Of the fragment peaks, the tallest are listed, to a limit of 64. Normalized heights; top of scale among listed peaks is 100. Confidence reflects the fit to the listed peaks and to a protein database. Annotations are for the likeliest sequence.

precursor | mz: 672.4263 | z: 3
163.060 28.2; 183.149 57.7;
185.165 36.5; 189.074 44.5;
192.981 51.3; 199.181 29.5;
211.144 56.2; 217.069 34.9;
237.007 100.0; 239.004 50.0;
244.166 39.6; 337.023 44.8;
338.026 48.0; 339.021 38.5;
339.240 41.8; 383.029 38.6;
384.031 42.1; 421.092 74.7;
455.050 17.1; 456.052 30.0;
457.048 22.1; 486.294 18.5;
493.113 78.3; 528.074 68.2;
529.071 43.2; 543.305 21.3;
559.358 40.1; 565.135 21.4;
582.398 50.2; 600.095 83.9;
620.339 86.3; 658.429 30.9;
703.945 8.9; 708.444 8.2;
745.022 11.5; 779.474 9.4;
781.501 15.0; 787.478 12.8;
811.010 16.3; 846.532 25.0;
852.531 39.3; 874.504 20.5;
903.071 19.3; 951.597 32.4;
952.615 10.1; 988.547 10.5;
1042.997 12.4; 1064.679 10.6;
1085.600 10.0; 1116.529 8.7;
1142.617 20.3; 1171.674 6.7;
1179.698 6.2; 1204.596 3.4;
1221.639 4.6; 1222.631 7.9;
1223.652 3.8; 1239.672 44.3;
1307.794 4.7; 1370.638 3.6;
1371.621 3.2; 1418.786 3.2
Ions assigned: 244.166 -> y2 | 582.398 -> y5 | 781.501 -> y7 | 852.531 -> y8 | 1179.698 -> y11 | 1307.794 -> y12 | 703.945 -> y13++ | 811.010 -> y15++ | 846.532 -> y16++ | 903.071 -> y17++ | 211.144 -> b2 | 951.597 -> b9 | 1064.679 -> b10 | 708.444 -> b14-H2O++ | 183.149 -> a2 | 339.240 -> int. PLK
Assignment: LPLATIVKDLVAQAPLKPK (99%)
Mods: none | Molecular formula: C95H167N23O24 | Error: +0.8 ppm | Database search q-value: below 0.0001 | From protein: Metastasis-associated protein MTA2 (Mta2, Q9R190) | Protein's organism: Mus musculus

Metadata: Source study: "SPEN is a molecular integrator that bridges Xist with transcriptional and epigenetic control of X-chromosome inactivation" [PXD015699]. The sample material stems from Mus musculus. Recorded for this sample: material: nuclear extract; extract: GFP-trap immunoprecipitate. The sample was digested using trypsin. Acquisition details: instrument Q Exactive HF-X, fragmentation HCD.